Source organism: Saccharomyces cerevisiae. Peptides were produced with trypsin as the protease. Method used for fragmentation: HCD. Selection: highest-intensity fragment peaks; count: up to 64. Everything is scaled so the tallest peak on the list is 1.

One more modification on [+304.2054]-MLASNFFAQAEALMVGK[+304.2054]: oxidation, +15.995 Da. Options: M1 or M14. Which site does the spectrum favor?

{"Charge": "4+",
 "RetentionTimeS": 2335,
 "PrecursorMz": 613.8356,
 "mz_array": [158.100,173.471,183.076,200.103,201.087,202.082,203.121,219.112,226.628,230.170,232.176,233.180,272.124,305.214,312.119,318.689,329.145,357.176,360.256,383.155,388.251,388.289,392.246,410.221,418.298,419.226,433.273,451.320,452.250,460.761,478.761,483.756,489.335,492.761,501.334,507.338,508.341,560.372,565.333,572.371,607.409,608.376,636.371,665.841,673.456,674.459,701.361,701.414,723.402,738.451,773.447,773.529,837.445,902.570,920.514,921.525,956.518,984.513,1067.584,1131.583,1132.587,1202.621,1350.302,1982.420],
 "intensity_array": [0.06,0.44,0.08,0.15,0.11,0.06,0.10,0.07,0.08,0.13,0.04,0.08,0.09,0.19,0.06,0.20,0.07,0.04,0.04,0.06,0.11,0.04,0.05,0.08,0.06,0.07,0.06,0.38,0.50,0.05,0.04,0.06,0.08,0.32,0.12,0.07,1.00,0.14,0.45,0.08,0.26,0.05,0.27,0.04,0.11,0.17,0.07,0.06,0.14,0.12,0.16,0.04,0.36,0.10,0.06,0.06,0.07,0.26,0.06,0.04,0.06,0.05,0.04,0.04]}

Site = M1; peptide = [+304.2054]-M[+15.9949]LASNFFAQAEALMVGK[+304.2054]. The ion evidence from b1 at 452.250, b2 at 565.333 and b5 at 837.445 matches a modified M1 and not a modification on M14.

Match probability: 99%
Peak labels: 183.076 internal AE-H2O; 200.103 internal AQ; 201.087 internal AE; 202.082 internal SN; 219.112 internal FA; 272.124 internal AEA; 305.214 intact tag; 329.145 internal QAE; 451.320 y1; 452.250 b1; 501.334 b2-CH4SO; 508.341 y2; 565.333 b2; 572.371 b3-CH4SO; 607.409 y3; 608.376 a3; 636.371 b3; 723.402 b4; 738.451 y4; 773.447 b5-CH4SO; 837.445 b5; 920.514 b6-CH4SO; 921.525 b6-CH4SO 13C; 956.518 a6; 984.513 b6; 1067.584 b7-CH4SO; 1131.583 b7; 1202.621 b8